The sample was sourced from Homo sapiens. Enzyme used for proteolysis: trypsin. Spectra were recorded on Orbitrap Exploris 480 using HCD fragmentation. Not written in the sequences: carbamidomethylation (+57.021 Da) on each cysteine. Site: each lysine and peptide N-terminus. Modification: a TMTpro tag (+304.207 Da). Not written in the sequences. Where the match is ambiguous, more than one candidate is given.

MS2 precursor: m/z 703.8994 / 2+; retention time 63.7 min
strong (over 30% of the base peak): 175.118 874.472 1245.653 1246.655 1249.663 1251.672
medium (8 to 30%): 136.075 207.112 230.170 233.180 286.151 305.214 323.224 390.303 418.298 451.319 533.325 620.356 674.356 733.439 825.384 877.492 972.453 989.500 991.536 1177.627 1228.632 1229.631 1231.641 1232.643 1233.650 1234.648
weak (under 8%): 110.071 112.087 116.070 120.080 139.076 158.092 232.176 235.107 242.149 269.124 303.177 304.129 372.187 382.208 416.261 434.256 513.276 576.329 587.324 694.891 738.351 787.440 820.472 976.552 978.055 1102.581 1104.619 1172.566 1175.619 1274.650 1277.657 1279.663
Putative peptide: LDSISGNLQR 99%
Modifications: only the fixed ones
Monoisotopic mass: 1405.7850 Da
Mass error: -0.5 ppm
Intensity explained: 38%
Cleavages seen: 9 of 9
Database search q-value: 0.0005
Protein match: EMILIN-2 (EMILIN2, Q9BXX0)
Taxon: Homo sapiens
Measured neutral mass: 1405.784 Da
Order not shown by the fragments: none
What each peak is: {"imm(R-NH3)": 112.087, "y1-NH3": 158.092, "y1": 175.118, "y2-NH3": 286.151, "y2": 303.177, "intact tag": 305.214, "int ISGN": 372.187, "a1": 390.303, "y3": 416.261, "b1": 418.298, "y4-NH3": 513.276, "b2": 533.325, "y5": 587.324, "b3": 620.356, "y6": 674.356, "precursor-H2O^2": 694.891, "b4": 733.439, "y7": 787.440, "b5": 820.472, "y8": 874.472, "b6": 877.492, "y9": 989.500, "b7": 991.536, "b8": 1104.619}